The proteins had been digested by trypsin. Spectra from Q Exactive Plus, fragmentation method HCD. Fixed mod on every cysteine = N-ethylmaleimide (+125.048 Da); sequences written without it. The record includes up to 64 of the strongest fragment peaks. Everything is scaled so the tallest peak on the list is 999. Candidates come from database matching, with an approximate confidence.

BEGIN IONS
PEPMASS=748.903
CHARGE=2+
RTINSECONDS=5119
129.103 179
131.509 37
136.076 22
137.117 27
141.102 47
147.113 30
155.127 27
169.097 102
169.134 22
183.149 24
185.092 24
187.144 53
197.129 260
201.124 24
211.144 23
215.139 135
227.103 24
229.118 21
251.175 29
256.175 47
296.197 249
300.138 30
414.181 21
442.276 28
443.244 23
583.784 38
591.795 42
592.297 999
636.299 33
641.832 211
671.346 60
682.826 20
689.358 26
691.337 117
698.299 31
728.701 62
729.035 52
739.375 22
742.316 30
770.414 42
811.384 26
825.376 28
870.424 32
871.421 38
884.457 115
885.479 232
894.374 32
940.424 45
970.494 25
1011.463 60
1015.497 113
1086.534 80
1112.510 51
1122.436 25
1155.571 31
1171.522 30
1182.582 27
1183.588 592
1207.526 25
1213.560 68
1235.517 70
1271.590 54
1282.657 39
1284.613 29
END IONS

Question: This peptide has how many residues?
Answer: 14 residues in total.

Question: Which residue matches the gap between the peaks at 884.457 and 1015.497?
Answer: Difference 131.040, in line with methionine (M) (residue mass 131.040).

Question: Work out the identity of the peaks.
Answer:
- 137.117: y1-H2O
- 141.102: int PA-CO
- 155.127: y1
- 169.097: int PA
- 187.144: a2
- 197.129: b2-H2O
- 201.124: int TV
- 215.139: b2
- 256.175: y2
- 296.197: b3-H2O
- 300.138: int PAM
- 414.181: int PAMN
- 442.276: y4
- 583.784: y11-NH3++
- 592.297: y11++
- 641.832: y12++
- 671.346: y6
- 770.414: y7
- 884.457: y8
- 1015.497: y9
- 1086.534: y10
- 1183.588: y11
- 1282.657: y12

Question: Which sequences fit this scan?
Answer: LTVPAMNVNDSVTK[Label:13C(6)15N(2)]
Assignment confidence: 0.99
Other contenders: -